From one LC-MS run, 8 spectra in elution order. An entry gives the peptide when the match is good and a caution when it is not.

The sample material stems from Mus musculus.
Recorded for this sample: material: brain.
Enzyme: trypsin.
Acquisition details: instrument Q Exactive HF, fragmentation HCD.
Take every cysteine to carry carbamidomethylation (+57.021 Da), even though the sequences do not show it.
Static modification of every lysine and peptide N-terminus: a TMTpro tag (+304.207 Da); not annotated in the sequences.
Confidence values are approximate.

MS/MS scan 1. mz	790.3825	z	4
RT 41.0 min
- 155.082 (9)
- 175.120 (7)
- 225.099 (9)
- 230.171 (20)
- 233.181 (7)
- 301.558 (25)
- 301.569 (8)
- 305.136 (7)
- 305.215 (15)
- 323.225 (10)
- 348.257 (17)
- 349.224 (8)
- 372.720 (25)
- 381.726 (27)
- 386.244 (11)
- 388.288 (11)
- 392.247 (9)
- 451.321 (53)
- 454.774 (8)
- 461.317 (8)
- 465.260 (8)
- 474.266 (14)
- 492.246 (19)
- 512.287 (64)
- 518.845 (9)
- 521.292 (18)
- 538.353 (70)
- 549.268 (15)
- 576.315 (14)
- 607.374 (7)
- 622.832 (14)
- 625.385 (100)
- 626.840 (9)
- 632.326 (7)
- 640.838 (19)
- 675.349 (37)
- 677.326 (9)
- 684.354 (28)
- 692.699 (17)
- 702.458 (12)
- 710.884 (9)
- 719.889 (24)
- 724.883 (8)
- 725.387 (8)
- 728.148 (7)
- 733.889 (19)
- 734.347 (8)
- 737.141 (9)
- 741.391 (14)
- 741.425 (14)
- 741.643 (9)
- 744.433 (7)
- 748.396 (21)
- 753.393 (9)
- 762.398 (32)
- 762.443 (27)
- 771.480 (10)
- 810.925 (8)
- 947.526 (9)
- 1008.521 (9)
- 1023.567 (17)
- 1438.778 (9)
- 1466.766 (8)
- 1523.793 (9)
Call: RQLS[Phospho]HDQESVGPPS[Phospho]LDGQHSSK selected as M+1
Estimated probability: 99%
Monoisotopic mass: 3156.4888 Da
Peak identities: 155.082 [internal-GP] | 225.099 [internal-HS] | 305.215 [cleaved tag] | 372.720 [y4-18^2+] | 381.726 [y4^2+] | 386.244 [b4-98^2+] | 451.321 [y1] | 454.774 [b5-98^2+] | 461.317 [b1] | 465.260 [y6-18^2+] | 474.266 [y6^2+] | 512.287 [b6-98^2+] | 538.353 [y2] | 576.315 [b7-98^2+] | 607.374 [y3-18] | 622.832 [y9-98^2+] | 625.385 [y3] | 640.838 [b8-98^2+] | 684.354 [b9-98^2+] | 702.458 [b3] | 719.889 [y11-98^2+] | 733.889 [b10-98^2+] | 744.433 [y4-18] | 748.396 [y12-98^2+] | 762.398 [b11-98^2+] | 762.443 [y4] | 771.480 [b4-98] | 810.925 [b12-98^2+] | 947.526 [y6] | 1023.567 [b6-98] | 1466.766 [b10-98] | 1523.793 [b11-98]

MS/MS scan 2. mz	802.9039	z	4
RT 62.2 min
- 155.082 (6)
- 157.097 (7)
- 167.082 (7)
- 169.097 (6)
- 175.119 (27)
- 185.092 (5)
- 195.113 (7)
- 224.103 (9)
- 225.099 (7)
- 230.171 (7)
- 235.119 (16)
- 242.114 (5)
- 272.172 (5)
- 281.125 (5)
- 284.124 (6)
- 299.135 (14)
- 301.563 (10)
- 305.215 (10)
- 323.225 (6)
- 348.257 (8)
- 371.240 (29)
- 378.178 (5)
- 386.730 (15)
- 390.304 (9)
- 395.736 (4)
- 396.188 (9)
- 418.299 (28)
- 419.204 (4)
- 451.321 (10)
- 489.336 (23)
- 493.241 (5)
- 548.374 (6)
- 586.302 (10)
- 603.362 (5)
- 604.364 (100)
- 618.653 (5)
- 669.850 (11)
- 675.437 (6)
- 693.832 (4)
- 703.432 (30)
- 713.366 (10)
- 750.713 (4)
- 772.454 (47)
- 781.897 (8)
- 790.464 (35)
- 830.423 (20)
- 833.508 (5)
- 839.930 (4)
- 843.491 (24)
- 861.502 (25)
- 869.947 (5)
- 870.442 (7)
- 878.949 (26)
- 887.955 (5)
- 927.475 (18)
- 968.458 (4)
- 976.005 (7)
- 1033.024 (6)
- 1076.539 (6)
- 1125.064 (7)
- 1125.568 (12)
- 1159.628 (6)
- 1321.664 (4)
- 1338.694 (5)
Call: LADVSAPSGGPPPPHSPYSGPPSRGS[Phospho]PVR selected as M+1
Estimated probability: 70%
Other candidates: LADVSAPSGGPPPPHSPYSGPPS[Phospho]RGSPVR selected as M+1 (confidence 15%); LADVSAPSGGPPPPHSPYS[Phospho]GPPSRGSPVR selected as M+1 (confidence 10%)
The peaks do not settle the modification site.
Peak identities under the best match: 155.082 [internal-GP] | 157.097 [internal-PS-28] | 167.082 [internal-PS-18] | 169.097 [internal-AP] | 175.119 [y1] | 185.092 [internal-PS] | 195.113 [internal-PP] | 224.103 [internal-PSG-18] | 225.099 [internal-HS] | 235.119 [internal-PH] | 242.114 [internal-PSG] | 299.135 [internal-PSGG] | 305.215 [cleaved tag] | 371.240 [y3] | 390.304 [a1] | 396.188 [internal-PSGGP] | 418.299 [b1] | 419.204 [internal-PPHS] | 489.336 [b2] | 493.241 [internal-PSGGPP] | 604.364 [b3] | 669.850 [y13-98^2+] | 675.437 [a4] | 703.432 [b4] | 713.366 [y14-98^2+] | 772.454 [b5-18] | 781.897 [y15-98^2+] | 790.464 [b5] | 830.423 [y16-98^2+] | 833.508 [a6] | 843.491 [b6-18] | 861.502 [b6] | 878.949 [y17-98^2+] | 927.475 [y18-98^2+] | 976.005 [y19-98^2+] | 1033.024 [y21-98^2+] | 1076.539 [y22-98^2+] | 1125.064 [y23-98^2+] | 1125.568 [y23-98^2+ isotope] | 1159.628 [b10] | 1338.694 [y13-98]

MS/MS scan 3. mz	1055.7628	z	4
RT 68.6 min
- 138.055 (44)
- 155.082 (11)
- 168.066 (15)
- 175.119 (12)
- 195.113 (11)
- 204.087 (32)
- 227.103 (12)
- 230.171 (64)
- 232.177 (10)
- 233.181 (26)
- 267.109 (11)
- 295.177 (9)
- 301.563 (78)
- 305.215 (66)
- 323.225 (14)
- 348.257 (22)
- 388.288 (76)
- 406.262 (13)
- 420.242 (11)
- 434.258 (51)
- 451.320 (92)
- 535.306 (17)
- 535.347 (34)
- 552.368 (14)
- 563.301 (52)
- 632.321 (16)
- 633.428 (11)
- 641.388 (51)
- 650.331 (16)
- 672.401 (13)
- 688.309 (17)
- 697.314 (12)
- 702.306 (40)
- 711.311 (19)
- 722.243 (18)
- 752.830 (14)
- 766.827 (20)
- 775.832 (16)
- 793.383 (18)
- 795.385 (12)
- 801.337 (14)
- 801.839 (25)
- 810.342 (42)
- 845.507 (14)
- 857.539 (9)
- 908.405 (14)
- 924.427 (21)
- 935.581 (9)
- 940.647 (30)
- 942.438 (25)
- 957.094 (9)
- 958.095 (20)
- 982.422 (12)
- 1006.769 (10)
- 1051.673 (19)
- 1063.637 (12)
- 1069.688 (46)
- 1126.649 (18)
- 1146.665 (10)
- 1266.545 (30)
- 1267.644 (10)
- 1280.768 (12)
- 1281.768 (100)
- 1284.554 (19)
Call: EESYES[Phospho]SGEHESLTM[Oxidation]ES[Phospho]LKPDEGKK selected as M+1
Estimated probability: 20%
Other candidates: EESYES[Phospho]SGEHESLT[Phospho]M[Oxidation]ESLKPDEGKK selected as M+1 (confidence 20%); EESYESS[Phospho]GEHESLTM[Oxidation]ES[Phospho]LKPDEGKK selected as M+1 (confidence 15%); EESYESS[Phospho]GEHESLT[Phospho]M[Oxidation]ESLKPDEGKK selected as M+1 (confidence 15%)
The peaks do not settle the modification site.
Peak identities under the best match: 267.109 [internal-EH] | 305.215 [cleaved tag] | 406.262 [a1] | 434.258 [b1] | 451.320 [y1] | 535.306 [a2] | 535.347 [y4^2+] | 563.301 [b2] | 632.321 [b3-18] | 641.388 [y6^2+] | 650.331 [b3] | 711.311 [b10-98^2+] | 775.832 [b11-98^2+] | 795.385 [b4-18] | 857.539 [y7^2+] | 924.427 [b5-18] | 940.647 [y3] | 942.438 [b5] | 1051.673 [y4-18] | 1069.688 [y4] | 1281.768 [y6] | 1284.554 [b9-98]

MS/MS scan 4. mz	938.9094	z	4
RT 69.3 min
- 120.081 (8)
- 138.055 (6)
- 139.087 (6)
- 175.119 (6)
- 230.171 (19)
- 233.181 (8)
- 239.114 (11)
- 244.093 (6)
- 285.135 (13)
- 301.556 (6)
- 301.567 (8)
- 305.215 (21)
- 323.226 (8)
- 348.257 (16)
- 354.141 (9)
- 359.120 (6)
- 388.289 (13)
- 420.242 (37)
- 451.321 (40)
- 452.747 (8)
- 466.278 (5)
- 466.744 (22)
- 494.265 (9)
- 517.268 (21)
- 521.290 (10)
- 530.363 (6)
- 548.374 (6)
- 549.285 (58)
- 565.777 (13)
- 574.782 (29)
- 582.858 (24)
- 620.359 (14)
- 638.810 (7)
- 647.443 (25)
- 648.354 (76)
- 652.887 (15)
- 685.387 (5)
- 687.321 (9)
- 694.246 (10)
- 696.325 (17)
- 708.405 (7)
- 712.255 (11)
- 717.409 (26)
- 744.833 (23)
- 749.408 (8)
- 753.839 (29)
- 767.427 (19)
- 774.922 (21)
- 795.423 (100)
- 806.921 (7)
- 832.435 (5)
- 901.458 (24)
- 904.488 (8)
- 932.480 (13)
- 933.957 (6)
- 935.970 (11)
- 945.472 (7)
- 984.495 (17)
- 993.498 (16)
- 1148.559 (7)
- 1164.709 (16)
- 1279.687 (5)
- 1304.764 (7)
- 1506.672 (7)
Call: DEVFHTDQDDPS[Phospho]S[Phospho]SDDEGM[Oxidation]PYTRPVK selected as M+1
Estimated probability: 35%
Other candidates: DEVFHTDQDDPSS[Phospho]S[Phospho]DDEGM[Oxidation]PYTRPVK selected as M+1 (confidence 30%); DEVFHTDQDDPS[Phospho]SS[Phospho]DDEGM[Oxidation]PYTRPVK selected as M+1 (confidence 30%)
The peaks do not settle the modification site.
Peak identities under the best match: 120.081 [F immonium] | 239.114 [internal-HT] | 244.093 [internal-DQ] | 285.135 [internal-FH] | 305.215 [cleaved tag] | 354.141 [internal-HTD] | 359.120 [internal-DQD] | 420.242 [b1] | 451.321 [y1] | 466.744 [b5^2+] | 517.268 [b6^2+] | 521.290 [a2] | 549.285 [b2] | 565.777 [b7-18^2+] | 574.782 [b7^2+] | 582.858 [y7^2+] | 620.359 [a3] | 638.810 [b8^2+] | 647.443 [y3] | 648.354 [b3] | 687.321 [b9-18^2+] | 696.325 [b9^2+] | 717.409 [y10-64^2+] | 744.833 [b10-18^2+] | 749.408 [y10^2+] | 753.839 [b10^2+] | 767.427 [a4] | 774.922 [y11-64^2+] | 795.423 [b4] | 806.921 [y11^2+] | 904.488 [a5] | 932.480 [b5] | 1148.559 [b7] | 1164.709 [y7] | 1304.764 [y9-64] | 1506.672 [b10]

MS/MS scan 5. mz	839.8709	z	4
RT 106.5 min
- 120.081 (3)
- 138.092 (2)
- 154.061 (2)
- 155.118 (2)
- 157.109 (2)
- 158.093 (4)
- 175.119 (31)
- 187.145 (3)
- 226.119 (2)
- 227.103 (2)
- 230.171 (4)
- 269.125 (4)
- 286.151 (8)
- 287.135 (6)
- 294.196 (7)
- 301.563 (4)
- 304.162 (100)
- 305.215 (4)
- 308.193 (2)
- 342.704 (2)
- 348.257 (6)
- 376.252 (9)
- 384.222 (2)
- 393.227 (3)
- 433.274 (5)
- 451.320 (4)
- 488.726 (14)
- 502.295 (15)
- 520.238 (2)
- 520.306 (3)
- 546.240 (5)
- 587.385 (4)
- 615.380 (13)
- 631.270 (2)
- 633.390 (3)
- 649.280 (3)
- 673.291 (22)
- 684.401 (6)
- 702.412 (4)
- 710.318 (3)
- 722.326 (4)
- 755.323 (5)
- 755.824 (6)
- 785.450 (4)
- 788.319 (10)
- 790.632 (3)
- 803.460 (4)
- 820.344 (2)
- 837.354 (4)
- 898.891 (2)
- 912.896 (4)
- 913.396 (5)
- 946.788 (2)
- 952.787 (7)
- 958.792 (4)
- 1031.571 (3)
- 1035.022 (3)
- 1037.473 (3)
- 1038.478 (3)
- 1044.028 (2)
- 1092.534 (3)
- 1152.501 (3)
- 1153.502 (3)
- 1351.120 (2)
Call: AGSIS[Phospho]TLDSLDFARYS[Phospho]DDGNRETDER selected as M+2
Estimated probability: 30%
Other candidates: AGSIS[Phospho]TLDS[Phospho]LDFARYSDDGNRETDER selected as M+2 (confidence 25%); AGSIS[Phospho]TLDSLDFARY[Phospho]SDDGNRETDER selected as M+2 (confidence 20%); AGSIST[Phospho]LDSLDFARYS[Phospho]DDGNRETDER selected as M+2 (confidence 5%)
The peaks do not settle the modification site.
Peak identities under the best match: 120.081 [F immonium] | 157.109 [y1-18] | 158.093 [y1-17] | 175.119 [y1] | 286.151 [y2-18] | 287.135 [y2-17] | 304.162 [y2] | 305.215 [cleaved tag] | 348.257 [a1] | 376.252 [b1] | 433.274 [b2] | 488.726 [y8^2+] | 502.295 [b3-18] | 520.238 [y4] | 520.306 [b3] | 546.240 [y9^2+] | 615.380 [b4-18] | 631.270 [y5-18] | 633.390 [b4] | 649.280 [y5] | 702.412 [b5-98] | 803.460 [b6-98] | 1031.571 [b8-98]

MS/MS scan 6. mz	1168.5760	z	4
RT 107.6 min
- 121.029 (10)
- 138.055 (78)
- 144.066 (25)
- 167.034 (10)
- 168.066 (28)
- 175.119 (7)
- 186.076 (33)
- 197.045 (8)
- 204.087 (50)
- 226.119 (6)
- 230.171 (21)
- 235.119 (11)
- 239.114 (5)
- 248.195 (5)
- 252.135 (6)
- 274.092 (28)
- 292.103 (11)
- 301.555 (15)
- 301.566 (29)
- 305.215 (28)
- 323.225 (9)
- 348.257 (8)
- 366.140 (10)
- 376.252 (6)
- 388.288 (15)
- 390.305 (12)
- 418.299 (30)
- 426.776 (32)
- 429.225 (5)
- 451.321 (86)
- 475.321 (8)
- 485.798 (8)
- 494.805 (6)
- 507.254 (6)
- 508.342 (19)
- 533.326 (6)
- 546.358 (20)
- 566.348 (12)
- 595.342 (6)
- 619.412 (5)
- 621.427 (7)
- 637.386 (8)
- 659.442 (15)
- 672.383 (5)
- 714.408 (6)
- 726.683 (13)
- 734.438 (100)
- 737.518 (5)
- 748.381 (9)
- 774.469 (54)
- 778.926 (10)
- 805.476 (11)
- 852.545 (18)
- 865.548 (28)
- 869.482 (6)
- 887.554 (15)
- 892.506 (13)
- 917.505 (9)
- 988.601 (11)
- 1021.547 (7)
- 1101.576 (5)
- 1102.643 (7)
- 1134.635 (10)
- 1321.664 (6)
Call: IGALDLTNSSSSSSPTTTTHS[Phospho]PAAS[Phospho]PPPHTAVLESAPADK selected as M+2
Estimated probability: 10%
Other candidates: IGALDLTNSSSSSS[Phospho]PTTTTHSPAAS[Phospho]PPPHTAVLESAPADK selected as M+2 (confidence 10%); IGALDLTNSSSSSS[Phospho]PTTTTHS[Phospho]PAASPPPHTAVLESAPADK selected as M+2 (confidence 10%)
The peaks do not settle the modification site.
Peak identities under the best match: 305.215 [cleaved tag] | 390.305 [a1] | 418.299 [b1] | 429.225 [internal-PPPH] | 451.321 [y1] | 475.321 [b2] | 546.358 [b3] | 566.348 [y2] | 637.386 [y3] | 659.442 [b4] | 734.438 [y4] | 774.469 [b5] | 805.476 [y5] | 887.554 [b6] | 892.506 [y6] | 917.505 [y15^2+] | 988.601 [b7] | 1021.547 [y7] | 1102.643 [b8] | 1134.635 [y8]

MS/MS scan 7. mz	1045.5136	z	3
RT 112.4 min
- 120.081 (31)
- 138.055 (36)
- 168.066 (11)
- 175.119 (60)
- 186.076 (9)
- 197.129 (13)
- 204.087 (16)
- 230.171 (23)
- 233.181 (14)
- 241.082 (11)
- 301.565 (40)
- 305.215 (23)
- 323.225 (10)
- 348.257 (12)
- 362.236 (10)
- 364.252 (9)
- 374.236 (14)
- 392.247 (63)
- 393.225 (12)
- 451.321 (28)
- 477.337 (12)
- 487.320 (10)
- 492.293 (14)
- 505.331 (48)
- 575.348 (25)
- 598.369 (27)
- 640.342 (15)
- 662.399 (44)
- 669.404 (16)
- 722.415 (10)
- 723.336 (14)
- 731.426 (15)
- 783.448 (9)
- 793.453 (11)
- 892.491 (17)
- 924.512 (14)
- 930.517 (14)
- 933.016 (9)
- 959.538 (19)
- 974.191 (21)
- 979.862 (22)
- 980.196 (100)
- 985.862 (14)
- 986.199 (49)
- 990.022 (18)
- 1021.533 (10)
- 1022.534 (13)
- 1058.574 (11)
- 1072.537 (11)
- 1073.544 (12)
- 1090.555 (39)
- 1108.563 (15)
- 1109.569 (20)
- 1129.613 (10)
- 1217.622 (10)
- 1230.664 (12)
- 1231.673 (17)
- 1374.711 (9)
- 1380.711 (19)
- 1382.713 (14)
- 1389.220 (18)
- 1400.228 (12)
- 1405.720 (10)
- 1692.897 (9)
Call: SLPELDRDKS[Phospho]DS[Phospho]ETEGLVFAR selected as M+2
Estimated probability: 98%
Monoisotopic mass: 3131.5074 Da
Peak identities: 120.081 [F immonium] | 175.119 [y1] | 305.215 [cleaved tag] | 364.252 [a1] | 392.247 [b1] | 393.225 [y3] | 477.337 [a2] | 487.320 [b2-18] | 492.293 [y4] | 505.331 [b2] | 662.399 [y6] | 731.426 [b4] | 892.491 [y8] | 959.538 [b6] | 1021.533 [y9] | 1022.534 [y9 isotope] | 1090.555 [y10-98] | 1230.664 [b8] | 1231.673 [b8 isotope]

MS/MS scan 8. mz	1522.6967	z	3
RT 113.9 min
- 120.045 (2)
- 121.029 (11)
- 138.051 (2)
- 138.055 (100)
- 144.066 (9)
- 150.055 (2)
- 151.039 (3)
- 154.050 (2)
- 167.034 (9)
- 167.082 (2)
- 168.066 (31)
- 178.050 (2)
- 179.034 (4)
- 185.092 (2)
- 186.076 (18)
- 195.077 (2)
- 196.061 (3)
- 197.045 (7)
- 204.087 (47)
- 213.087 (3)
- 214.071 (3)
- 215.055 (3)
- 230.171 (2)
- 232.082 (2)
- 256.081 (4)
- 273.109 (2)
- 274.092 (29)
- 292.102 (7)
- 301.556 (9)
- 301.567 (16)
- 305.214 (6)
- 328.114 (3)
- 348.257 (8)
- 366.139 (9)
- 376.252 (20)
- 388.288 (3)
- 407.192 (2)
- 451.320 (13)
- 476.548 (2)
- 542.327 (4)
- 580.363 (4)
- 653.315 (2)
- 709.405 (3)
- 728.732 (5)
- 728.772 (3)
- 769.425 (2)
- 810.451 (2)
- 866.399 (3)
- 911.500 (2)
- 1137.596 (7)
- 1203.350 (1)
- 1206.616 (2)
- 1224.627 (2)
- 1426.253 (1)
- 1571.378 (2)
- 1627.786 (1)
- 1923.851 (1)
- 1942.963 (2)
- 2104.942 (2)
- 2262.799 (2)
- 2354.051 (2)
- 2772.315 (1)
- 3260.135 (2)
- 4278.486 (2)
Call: APS[Phospho]PEPPTEEVAAETNST[Phospho]PDDLEAQDALSPETTEEK selected as M+2
Estimated probability: 45%
Other candidates: APS[Phospho]PEPPTEEVAAETNS[Phospho]TPDDLEAQDALSPETTEEK selected as M+2 (confidence 15%); APS[Phospho]PEPPTEEVAAETNSTPDDLEAQDALS[Phospho]PETTEEK selected as M+2 (confidence 15%); APS[Phospho]PEPPTEEVAAET[Phospho]NSTPDDLEAQDALSPETTEEK selected as M+2 (confidence 10%)
The peaks do not settle the modification site.
Peak identities under the best match: 305.214 [cleaved tag] | 348.257 [a1] | 376.252 [b1] | 451.320 [y1] | 542.327 [b3-98] | 580.363 [y2] | 709.405 [y3] | 810.451 [y4] | 866.399 [b5] | 911.500 [y5] | 1137.596 [y7] | 1206.616 [y8-18] | 1224.627 [y8]